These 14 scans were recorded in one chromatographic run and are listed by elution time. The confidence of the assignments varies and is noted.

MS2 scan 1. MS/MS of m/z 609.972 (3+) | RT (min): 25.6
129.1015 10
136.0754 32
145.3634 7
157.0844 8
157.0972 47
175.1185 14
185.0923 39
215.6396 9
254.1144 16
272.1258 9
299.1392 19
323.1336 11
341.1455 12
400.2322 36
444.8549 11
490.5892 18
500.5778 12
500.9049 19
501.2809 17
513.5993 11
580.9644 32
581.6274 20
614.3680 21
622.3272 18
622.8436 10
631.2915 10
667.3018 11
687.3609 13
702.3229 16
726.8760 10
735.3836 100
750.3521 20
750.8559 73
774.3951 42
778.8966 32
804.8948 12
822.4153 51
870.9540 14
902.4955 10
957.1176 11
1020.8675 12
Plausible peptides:
1. SPSSPELNNKC[Carbamidomethyl]LTPQR | 99%
Modified residues: carbamidomethylation on C11; Calculated mass: 1826.8945 Da; Share of listed intensity explained: 58%; Bond coverage: 11 of 15; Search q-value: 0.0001; Neutral mass: 1826.894 Da
Labelled peaks: 157.10 a2, 175.12 y1, 185.09 b2, 254.11 b3-H2O, 272.13 b3, 341.15 b4-H2O, 400.23 y3, 501.28 y4, 580.96 y15+++, 614.37 y5, 622.33 y10++, 726.88 y12-NH3++, 735.38 y12++, 774.40 y6, 778.90 y13++, 822.42 y14++, 870.95 y15++, 902.50 y7

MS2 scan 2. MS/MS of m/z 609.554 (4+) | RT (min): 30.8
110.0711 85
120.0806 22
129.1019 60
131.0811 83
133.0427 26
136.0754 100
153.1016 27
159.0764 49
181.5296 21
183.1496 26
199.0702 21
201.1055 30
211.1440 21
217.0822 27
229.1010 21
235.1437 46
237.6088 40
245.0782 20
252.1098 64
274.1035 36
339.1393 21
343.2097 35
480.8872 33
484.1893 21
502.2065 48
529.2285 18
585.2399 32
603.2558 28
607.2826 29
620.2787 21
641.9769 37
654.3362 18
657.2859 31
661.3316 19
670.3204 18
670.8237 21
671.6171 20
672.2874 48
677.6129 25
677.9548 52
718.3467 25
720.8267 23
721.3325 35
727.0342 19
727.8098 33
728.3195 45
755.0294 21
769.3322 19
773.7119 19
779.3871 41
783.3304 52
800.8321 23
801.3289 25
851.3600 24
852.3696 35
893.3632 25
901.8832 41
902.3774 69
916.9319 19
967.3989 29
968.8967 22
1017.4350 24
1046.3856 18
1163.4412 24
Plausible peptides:
1. VYTLKKFDPMGQQTC[Carbamidomethyl]SAHPAR | 60%
2. another sequence or form | 40%
Neutral mass: 2434.187 Da
Labelled peaks: 110.07 Imm-H, 120.08 Imm-F, 133.04 Imm-C(cam), 136.08 Imm-Y, 235.14 a2, 343.21 y3, 480.89 y13+++, 720.83 y13++, 721.33 y13++ isotope, 769.33 y14-H2O++, 779.39 y20+++

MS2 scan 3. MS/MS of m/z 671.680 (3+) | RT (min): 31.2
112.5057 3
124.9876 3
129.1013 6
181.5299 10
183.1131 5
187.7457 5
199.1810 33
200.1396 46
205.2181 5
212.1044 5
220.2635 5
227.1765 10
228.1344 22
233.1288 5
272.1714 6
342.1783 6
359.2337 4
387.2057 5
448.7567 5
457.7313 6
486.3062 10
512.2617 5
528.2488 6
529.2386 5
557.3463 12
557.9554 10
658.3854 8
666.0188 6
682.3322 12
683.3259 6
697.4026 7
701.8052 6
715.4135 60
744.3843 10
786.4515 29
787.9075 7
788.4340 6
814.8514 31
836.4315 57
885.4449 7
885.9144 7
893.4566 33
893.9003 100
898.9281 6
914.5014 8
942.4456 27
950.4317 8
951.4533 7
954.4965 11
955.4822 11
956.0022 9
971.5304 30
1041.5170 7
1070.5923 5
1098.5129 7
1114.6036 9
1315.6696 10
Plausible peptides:
1. NINPSTANSPKC[Carbamidomethyl]QELALR | 90%
Modified residues: carbamidomethylation on C12; Calculated mass: 2012.0109 Da; Share of listed intensity explained: 27%; Bond coverage: 7 of 17; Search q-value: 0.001; Neutral mass: 2012.018 Da
Labelled peaks: 200.14 a2, 228.13 b2, 342.18 b3, 359.23 y3, 557.96 y15+++, 744.38 y13++, 787.91 y14++, 836.43 y15++, 893.46 y16++, 1114.60 y9, 1315.67 y11
Likely co-fragmented peptide: KNGNGGPGPYVGQAGTATLPR/3 at m/z 671.35, with 272.17 y2, 486.31 y4, 528.25 b6, 658.39 y6, 715.41 y7, 786.45 y8, 914.50 y9, 942.45 b10, 971.53 y10, 1041.52 b11, 1070.59 y11

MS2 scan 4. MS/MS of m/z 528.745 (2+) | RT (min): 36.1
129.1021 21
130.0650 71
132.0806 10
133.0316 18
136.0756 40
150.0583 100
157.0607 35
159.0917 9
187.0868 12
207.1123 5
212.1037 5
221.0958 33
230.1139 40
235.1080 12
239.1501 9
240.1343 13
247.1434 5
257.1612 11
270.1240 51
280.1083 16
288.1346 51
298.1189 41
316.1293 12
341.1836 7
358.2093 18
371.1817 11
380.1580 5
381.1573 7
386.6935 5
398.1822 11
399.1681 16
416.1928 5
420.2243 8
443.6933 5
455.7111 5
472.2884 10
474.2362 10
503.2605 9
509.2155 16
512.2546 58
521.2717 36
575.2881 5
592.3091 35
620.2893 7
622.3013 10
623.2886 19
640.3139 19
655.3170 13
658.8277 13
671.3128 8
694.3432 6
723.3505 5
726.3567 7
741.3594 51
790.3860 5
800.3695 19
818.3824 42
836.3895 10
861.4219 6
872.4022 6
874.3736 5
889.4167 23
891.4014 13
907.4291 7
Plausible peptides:
1. EWTQKYAM | 99%
Modified residues: none; Calculated mass: 1055.4746 Da; Share of listed intensity explained: 60%; Bond coverage: 5 of 7; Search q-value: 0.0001; Neutral mass: 1055.475 Da
Labelled peaks: 136.08 Imm-Y, 150.06 y1, 159.09 Imm-W, 207.11 internal-YA-CO, 212.10 internal-TQ-H2O, 221.10 y2, 230.11 internal-TQ, 235.11 internal-YA, 257.16 internal-QK, 288.13 a2, 298.12 b2-H2O, 316.13 b2, 358.21 internal-TQK, 371.18 y6++, 398.18 internal-WTQ-H2O, 399.17 b3-H2O, 416.19 internal-WTQ, 420.22 internal-QKY, 455.71 y7-NH3++, 512.25 y4, 521.27 internal-TQKY, 623.29 y5-NH3, 640.31 y5, 655.32 b5-H2O, 723.35 y6-H2O, 741.36 y6, 818.38 b6-H2O, 836.39 b6, 889.42 b7-H2O, 907.43 b7

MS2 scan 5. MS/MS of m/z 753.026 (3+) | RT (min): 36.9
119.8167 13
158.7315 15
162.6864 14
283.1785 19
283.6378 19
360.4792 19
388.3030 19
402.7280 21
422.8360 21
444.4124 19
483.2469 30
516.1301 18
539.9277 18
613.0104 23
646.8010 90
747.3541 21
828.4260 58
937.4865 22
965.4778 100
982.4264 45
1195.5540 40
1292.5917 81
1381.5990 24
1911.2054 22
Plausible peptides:
1. SARVETPSHPGGVSEEFWER | 60%
2. another sequence or form | 40%
Neutral mass: 2256.056 Da
Labelled peaks: 483.25 b9++, 646.80 y11++, 747.35 parent-NH3+++, 828.43 b8, 937.49 a9, 965.48 b9, 982.43 y7, 1195.55 y10, 1292.59 y11

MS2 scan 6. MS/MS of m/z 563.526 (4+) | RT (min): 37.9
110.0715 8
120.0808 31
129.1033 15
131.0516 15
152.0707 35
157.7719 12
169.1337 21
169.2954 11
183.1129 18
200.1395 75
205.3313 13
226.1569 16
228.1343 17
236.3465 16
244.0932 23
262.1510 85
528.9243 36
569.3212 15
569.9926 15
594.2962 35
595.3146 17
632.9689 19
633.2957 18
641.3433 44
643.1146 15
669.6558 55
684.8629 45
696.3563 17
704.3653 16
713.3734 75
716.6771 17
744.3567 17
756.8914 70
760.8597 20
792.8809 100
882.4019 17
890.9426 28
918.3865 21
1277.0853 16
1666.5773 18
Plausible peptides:
1. NLQDPVPKESPKSC[Carbamidomethyl]FFDSR | 90%
Modified residues: carbamidomethylation on C14; Calculated mass: 2250.0739 Da; Share of listed intensity explained: 38%; Bond coverage: 6 of 18; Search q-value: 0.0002; Neutral mass: 2250.075 Da
Labelled peaks: 120.08 Imm-F, 200.14 a2, 228.13 b2, 262.15 y2, 528.92 y13+++, 594.30 y15+++, 744.36 y12++, 792.88 y13++, 890.94 y15++, 918.39 y7

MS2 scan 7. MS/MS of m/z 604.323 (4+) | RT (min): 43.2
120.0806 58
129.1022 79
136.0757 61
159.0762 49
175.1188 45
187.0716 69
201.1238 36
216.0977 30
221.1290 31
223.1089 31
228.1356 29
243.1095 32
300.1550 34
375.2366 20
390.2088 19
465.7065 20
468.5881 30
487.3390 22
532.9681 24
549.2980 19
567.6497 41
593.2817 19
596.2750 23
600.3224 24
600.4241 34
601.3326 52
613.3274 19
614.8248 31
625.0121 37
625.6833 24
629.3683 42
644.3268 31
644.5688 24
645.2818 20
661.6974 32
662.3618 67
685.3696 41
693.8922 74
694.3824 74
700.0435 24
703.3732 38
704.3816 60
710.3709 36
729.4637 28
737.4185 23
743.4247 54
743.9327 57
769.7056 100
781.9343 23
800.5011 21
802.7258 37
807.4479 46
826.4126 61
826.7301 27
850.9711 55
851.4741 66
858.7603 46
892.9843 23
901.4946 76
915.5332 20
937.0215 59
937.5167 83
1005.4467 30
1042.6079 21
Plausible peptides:
1. DALNQATSQVESKQNAELAKLR | 99%
Modified residues: none; Calculated mass: 2413.2561 Da; Share of listed intensity explained: 45%; Bond coverage: 15 of 21; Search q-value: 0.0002; Neutral mass: 2413.263 Da
Labelled peaks: 159.08 a2, 175.12 y1, 187.07 b2, 300.16 b3, 487.34 y4, 567.65 y15+++, 596.28 b6-NH3, 600.42 y5, 601.33 y16+++, 625.01 y17+++, 629.37 y11++, 685.37 y12-NH3++, 693.89 y12++, 729.46 y6, 743.42 y13++, 743.93 y13++ isotope, 800.50 y7, 807.45 y14++, 850.97 y15++, 851.47 y15++ isotope, 892.98 y16-NH3++, 901.49 y16++, 937.02 y17++, 937.52 y17++ isotope, 1042.61 y9

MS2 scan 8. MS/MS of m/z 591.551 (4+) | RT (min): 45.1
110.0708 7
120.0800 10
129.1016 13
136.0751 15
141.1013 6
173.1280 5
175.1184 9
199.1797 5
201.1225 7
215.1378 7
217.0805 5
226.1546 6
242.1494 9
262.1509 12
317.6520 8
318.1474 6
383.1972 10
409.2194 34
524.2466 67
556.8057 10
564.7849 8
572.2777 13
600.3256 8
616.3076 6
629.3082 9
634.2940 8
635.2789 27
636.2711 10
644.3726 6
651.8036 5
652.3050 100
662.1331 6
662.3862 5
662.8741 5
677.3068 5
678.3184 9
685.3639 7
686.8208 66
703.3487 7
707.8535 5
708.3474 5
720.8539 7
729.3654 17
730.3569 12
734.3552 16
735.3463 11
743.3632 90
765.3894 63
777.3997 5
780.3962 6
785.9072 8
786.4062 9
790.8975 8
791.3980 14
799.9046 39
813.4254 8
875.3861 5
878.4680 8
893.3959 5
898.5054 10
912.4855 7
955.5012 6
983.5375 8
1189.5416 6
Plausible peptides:
1. APKGSSKQQSEEDLLLQDFSR | 99%
Modified residues: none; Calculated mass: 2362.1765 Da; Share of listed intensity explained: 69%; Bond coverage: 11 of 20; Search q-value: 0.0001; Neutral mass: 2362.175 Da
Labelled peaks: 120.08 Imm-F, 141.10 a2, 175.12 y1, 217.08 internal-SE, 226.15 internal-PK, 242.15 internal-LQ, 262.15 y2, 317.65 y5-H2O++, 383.20 y6++, 409.22 y3, 524.25 y4, 564.78 b11++, 629.31 b12++, 634.29 y5-H2O, 635.28 y5-NH3, 652.31 y5, 686.82 b13++, 730.36 b20+++, 734.36 b14-H2O++, 743.36 b14++, 765.39 y6, 790.90 b15-H2O++, 791.40 b15-NH3++, 799.90 b15++, 878.47 y7, 912.49 b9

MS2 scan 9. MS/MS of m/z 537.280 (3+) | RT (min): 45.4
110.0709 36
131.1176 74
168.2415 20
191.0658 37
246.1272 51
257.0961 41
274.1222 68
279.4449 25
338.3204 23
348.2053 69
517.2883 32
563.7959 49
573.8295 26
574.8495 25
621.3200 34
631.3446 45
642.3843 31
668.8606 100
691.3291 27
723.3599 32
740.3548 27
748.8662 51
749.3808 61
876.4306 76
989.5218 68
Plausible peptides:
1. IC[Carbamidomethyl]PLHISVKEELDG | 90%
Modified residues: carbamidomethylation on C2; Calculated mass: 1608.8181 Da; Share of listed intensity explained: 59%; Bond coverage: 6 of 13; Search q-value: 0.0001; Neutral mass: 1608.818 Da
Labelled peaks: 110.07 Imm-H, 191.07 y2, 246.13 a2, 274.12 b2, 348.21 internal-PLH, 563.80 y10++, 621.32 b5, 668.86 y12++, 740.35 y13-NH3++, 748.87 y13++, 876.43 y8, 989.52 y9

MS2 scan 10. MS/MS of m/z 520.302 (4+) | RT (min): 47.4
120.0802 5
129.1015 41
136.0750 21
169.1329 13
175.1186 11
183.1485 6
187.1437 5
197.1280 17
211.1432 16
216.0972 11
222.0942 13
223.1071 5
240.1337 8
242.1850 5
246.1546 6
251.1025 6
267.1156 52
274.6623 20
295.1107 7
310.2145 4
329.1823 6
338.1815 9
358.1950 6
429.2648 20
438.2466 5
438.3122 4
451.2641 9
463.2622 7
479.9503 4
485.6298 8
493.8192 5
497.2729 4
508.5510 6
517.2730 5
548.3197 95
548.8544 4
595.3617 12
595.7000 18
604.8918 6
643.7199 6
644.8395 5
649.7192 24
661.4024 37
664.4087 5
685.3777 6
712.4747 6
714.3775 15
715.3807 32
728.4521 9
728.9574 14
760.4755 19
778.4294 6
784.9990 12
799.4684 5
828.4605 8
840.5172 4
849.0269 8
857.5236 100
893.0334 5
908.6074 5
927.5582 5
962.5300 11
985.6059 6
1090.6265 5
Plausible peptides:
1. MYSQLKTLQKPVLPLYR | 99%
Modified residues: none; Calculated mass: 2077.1758 Da; Share of listed intensity explained: 69%; Bond coverage: 13 of 16; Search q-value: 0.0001; Neutral mass: 2077.179 Da
Labelled peaks: 136.08 Imm-Y, 169.13 internal-PV-CO, 175.12 y1, 183.15 internal-LP-CO, 197.13 internal-PV, 211.14 internal-LP, 216.10 internal-SQ, 223.11 internal-YS-CO, 242.19 internal-LK, 251.10 internal-YS, 267.12 a2, 274.66 y4++, 295.11 b2, 310.21 internal-PVL, 329.18 internal-SQL, 338.18 y2, 429.26 y7++, 451.26 y3, 548.32 y4, 595.36 y15+++, 595.70 y15+++ isotope, 649.72 y16+++, 661.40 y5, 664.41 y11++, 728.45 y12++, 728.96 y12++ isotope, 760.48 y6, 785.00 y13++, 840.52 y14-NH3++, 849.03 y14++, 857.52 y7

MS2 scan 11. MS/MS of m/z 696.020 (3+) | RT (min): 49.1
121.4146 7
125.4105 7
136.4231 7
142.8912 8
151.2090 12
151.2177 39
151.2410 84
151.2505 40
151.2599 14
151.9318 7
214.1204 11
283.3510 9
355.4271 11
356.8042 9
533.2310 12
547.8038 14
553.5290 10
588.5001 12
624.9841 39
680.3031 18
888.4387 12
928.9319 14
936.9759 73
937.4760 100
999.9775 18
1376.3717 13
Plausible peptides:
1. VNPSNHRLLFEVFDENR | 90%
Modified residues: none; Calculated mass: 2085.0392 Da; Share of listed intensity explained: 44%; Bond coverage: 4 of 16; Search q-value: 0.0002; Neutral mass: 2085.038 Da
Labelled peaks: 214.12 b2, 533.23 y4, 624.98 y15+++, 680.30 y5, 888.44 y14++, 936.98 y15++, 937.48 y15++ isotope

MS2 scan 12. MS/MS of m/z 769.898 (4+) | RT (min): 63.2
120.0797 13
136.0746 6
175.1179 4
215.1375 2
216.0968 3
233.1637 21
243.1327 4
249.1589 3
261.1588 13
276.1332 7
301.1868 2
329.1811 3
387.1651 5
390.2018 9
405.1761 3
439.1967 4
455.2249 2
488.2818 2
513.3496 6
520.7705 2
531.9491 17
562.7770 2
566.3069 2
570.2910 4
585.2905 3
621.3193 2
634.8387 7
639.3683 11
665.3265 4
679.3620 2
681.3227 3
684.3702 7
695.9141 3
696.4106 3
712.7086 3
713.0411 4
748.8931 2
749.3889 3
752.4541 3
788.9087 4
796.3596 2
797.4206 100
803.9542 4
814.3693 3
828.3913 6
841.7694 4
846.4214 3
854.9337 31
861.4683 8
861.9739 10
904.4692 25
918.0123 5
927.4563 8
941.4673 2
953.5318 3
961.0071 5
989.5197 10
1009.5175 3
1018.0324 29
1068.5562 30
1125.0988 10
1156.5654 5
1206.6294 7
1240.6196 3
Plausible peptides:
1. FLEFQYLTGGLVDPEVHGRISTEEAIR | 99%
Modified residues: none; Calculated mass: 3075.5665 Da; Share of listed intensity explained: 81%; Bond coverage: 17 of 26; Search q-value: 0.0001; Neutral mass: 3075.563 Da
Labelled peaks: 120.08 Imm-F, 136.07 Imm-Y, 175.12 y1, 215.14 internal-LT, 216.10 internal-TGG, 233.16 a2, 243.13 internal-LE, 261.16 b2, 276.13 internal-FQ, 329.18 internal-LTGG, 387.17 internal-EFQ-H2O, 390.20 b3, 405.18 internal-EFQ, 439.20 internal-FQY, 488.28 y4, 531.95 y14+++, 566.31 y10++, 570.29 y15+++, 634.84 y11++, 665.33 b5, 684.37 y12++, 712.71 y20+++, 713.04 y20+++ isotope, 748.89 y13++, 749.39 y13++ isotope, 788.91 y14-NH3++, 797.42 y14++, 828.39 b6, 846.42 y15-NH3++, 854.93 y15++, 904.47 y16++, 941.47 b7, 961.01 y17++, 989.52 y18++, 1009.52 y19-NH3++, 1018.03 y19++, 1068.56 y20++, 1125.10 y21++, 1156.57 b10, 1206.63 y22++

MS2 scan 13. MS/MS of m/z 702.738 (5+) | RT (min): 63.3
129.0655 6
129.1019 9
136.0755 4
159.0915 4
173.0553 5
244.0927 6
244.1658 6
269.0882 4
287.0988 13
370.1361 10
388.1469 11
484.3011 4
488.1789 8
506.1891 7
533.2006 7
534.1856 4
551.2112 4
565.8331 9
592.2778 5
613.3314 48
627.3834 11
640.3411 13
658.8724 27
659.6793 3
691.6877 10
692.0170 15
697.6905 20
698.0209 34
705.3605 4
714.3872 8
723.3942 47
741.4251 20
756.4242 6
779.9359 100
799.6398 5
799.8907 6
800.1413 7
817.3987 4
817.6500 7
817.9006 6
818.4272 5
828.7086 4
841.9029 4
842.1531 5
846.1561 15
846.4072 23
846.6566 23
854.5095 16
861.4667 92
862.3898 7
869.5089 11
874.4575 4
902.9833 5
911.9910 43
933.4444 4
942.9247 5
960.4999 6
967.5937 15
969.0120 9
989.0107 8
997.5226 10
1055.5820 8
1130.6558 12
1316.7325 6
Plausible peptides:
1. GADAAQAKVLTFLDSHC[Carbamidomethyl]EC[Carbamidomethyl]NEHWLEPLLER | 90%
Modified residues: carbamidomethylation on C17 and carbamidomethylation on C19; Calculated mass: 3508.6504 Da; Share of listed intensity explained: 8%; Bond coverage: 9 of 29; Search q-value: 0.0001; Neutral mass: 3508.654 Da
Labelled peaks: 129.07 b2, 159.09 Imm-W, 244.09 b3, 627.38 y5, 756.42 y6, 828.71 y19+++, 862.39 y20+++, 869.51 y7, 942.92 y14++, 1055.58 y8

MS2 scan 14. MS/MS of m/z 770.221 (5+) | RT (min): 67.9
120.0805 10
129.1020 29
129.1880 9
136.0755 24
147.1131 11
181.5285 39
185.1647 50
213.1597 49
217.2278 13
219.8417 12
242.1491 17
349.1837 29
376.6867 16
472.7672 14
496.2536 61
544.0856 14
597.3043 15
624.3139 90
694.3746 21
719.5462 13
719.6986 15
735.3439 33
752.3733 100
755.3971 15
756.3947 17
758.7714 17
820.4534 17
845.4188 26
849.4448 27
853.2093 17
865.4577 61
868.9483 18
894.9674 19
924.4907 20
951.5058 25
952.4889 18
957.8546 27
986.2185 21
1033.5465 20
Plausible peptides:
1. VLVTEKAGMQLNLEELQKKLEMTELLLQQFSSR | 60%
2. another sequence or form | 40%
Neutral mass: 3846.069 Da
Labelled peaks: 120.08 Imm-F, 185.16 a2, 213.16 b2, 242.15 internal-QL, 349.18 y3, 376.69 y6++, 496.25 y4, 624.31 y5, 735.34 y6-NH3, 752.37 y6, 755.40 b14-NH3++, 865.46 y7

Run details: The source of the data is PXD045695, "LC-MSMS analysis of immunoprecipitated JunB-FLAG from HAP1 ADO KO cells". Species sampled: Homo sapiens. The sample: strain: HAP1; material: cells; genotype: ADO knockout, transfected with JUNB-FLAG plasmid; health: chronic myelogenous leukemia derived cell line; treatment: non-targeting control siRNA; dose: 25 nM siRNA; medium: IMDM; extract: JUNB-FLAG immunoprecipitation (Flag-Trap), Arg-C digest. Data were collected with HCD fragmentation on Orbitrap Eclipse.